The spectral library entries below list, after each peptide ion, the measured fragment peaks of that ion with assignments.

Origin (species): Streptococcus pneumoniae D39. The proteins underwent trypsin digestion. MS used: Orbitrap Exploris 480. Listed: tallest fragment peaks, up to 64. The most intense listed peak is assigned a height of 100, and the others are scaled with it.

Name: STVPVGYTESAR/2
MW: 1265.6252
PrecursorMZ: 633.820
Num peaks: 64
136.076 3 Y immonium
143.082 2
143.119 2
161.092 4 a2
169.134 35 int VP-28
171.076 14 b2-18
175.119 11 y1
189.087 11 b2
197.128 15 int VP
202.123 4
219.149 4
225.124 2
227.383 2
227.412 2
247.145 3
254.150 5 int PVG
270.145 17 b3-18
298.118 2
333.186 5 y3
362.172 4
369.194 2
389.220 3
397.188 3
417.217 2
418.208 2
462.233 3 y4
477.198 4
489.236 2
490.245 35 y9^2+
499.211 4
505.237 2
539.780 3 y10^2+
563.279 10 y5
592.267 3
593.274 4
599.245 2
600.232 2
615.250 2
616.258 5
617.256 15
726.344 9 y6
732.329 2
733.333 3
734.335 3
751.381 2
765.349 2 y7-18
766.342 2 y7-17
783.172 2
783.362 80 y7
797.333 3
798.337 3
803.366 3
805.375 4
868.373 3
869.365 3
882.432 26 y8
892.422 2
961.479 3 y9-18
962.462 3 y9-17
977.465 4
978.481 2
979.294 2
979.484 100 y9
1078.555 4 y10
How sure: 99%

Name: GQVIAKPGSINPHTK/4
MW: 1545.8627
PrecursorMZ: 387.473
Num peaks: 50
150.047 7
150.747 6
151.042 18
167.055 78
168.056 10
169.060 29 b2-17
183.113 8
185.165 17
186.087 35 b2
199.790 8
200.140 20
204.134 8
207.088 9
221.716 7
225.044 13
227.041 11
227.392 8
233.164 11
241.092 9
243.195 10
281.052 29
283.049 10
285.009 10
299.062 100
301.061 32
307.868 10
308.870 11
309.848 60
326.880 9
350.883 8
355.069 45
368.840 22
369.122 13
369.656 9
369.831 45
370.844 8
371.102 8
385.220 10 y3
400.263 34
402.200 11
402.880 9
404.979 15
427.881 8
428.895 11
475.755 40 y9^2+
482.270 13 y4
539.802 8 y10^2+
596.318 12 y5
853.447 12 y8
950.506 38 y9
How sure: 99%